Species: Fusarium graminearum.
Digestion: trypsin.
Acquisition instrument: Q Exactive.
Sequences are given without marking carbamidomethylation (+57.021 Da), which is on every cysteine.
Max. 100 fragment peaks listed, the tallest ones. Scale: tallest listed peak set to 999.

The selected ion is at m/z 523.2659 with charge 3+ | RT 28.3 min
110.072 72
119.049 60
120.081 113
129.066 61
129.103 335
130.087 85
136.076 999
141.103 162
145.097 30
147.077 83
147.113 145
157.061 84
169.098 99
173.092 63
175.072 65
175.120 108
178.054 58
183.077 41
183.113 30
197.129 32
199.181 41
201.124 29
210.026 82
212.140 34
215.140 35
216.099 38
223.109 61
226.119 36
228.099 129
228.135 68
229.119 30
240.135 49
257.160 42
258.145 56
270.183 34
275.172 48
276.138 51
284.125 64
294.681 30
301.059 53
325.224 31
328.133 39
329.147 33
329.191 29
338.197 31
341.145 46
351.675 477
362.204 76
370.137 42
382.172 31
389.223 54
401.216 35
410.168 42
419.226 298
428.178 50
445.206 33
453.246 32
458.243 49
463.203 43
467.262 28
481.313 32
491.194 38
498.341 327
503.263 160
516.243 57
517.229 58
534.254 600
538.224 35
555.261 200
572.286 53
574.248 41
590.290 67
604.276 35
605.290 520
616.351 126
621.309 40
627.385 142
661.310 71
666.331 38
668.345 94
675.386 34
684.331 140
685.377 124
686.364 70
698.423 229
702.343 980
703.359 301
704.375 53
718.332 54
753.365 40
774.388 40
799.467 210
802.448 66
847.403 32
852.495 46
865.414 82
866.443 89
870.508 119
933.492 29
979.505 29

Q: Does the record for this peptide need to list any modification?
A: Yes. To be listed: oxidation on M1 and deamidation on N10.

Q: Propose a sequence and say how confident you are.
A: M(ox)KLNISYPAN(deam)GSQK
Match confidence: very strong, 99%
Could also be: none in contention

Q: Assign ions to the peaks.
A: y1-H2O = 129.103, y1-NH3 = 130.087, Y immonium = 136.076, int. PA-CO = 141.103, y1 = 147.113, int. PA = 169.098, y3-NH3++ = 173.092, int. IS-H2O = 183.113, int. IS = 201.124, b2-CH4SO = 212.140, int. SQ = 216.099, int. LN = 228.135, y2-H2O = 257.160, y2-NH3 = 258.145, y2 = 275.172, b2 = 276.138, int. PAN(deam) = 284.125, b3-CH4SO = 325.224, int. PAN(deam)G = 341.145, y7++ = 351.675, y3 = 362.204, b3 = 389.223, y4-H2O = 401.216, y4 = 419.226, int. PAN(deam)GS = 428.178, b4 = 503.263, y5-H2O = 516.243, y5-NH3 = 517.229, y5 = 534.254, y11++ = 590.290, y6 = 605.290, b5 = 616.351, y7-H2O = 684.331, b6-H2O = 685.377, y7 = 702.343, b7-CH4SO = 802.448, y8-H2O = 847.403, y8 = 865.414, b7 = 866.443

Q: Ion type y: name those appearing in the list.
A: y1, y2, y3, y4, y5, y6, y7, y8 and y11.

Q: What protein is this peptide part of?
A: 40S ribosomal protein S6 (FUG_LOCUS541992, A0A4U9F5B6, Gibberella zeae), residues 1 to 14.

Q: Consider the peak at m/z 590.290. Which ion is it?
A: m/z 590.290, ion y11++, the last 11 residues (NISYPANGSQK), charge 2+.